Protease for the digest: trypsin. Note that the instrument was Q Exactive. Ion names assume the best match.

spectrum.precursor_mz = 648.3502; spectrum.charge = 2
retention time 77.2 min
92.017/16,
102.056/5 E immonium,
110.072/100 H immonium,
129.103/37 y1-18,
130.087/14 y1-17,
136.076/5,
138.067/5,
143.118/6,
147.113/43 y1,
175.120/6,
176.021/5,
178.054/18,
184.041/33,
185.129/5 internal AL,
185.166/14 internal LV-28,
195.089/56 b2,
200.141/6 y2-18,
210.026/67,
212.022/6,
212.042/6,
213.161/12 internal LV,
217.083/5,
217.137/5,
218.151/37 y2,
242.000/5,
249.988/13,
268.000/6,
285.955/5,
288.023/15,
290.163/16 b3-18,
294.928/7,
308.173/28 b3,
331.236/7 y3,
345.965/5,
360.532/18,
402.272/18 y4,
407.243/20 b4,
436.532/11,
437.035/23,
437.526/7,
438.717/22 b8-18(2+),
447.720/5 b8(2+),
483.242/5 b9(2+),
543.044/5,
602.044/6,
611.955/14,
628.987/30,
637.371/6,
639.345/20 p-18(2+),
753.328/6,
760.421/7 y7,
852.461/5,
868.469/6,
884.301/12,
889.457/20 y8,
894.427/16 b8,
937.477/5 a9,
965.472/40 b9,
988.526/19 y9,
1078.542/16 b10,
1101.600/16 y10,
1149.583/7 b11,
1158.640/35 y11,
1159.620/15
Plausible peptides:
* HGLVEQTEALAK, 99%
Modified residues: none; Elemental formula: C56H94N16O19; Precursor mass error: -1.7 ppm; Share of listed intensity explained: 62%; Backbone bonds with an ion: 9 of 11; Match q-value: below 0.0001; Observed mass: 1294.686 Da; Stretches of unproven order: Q6-E8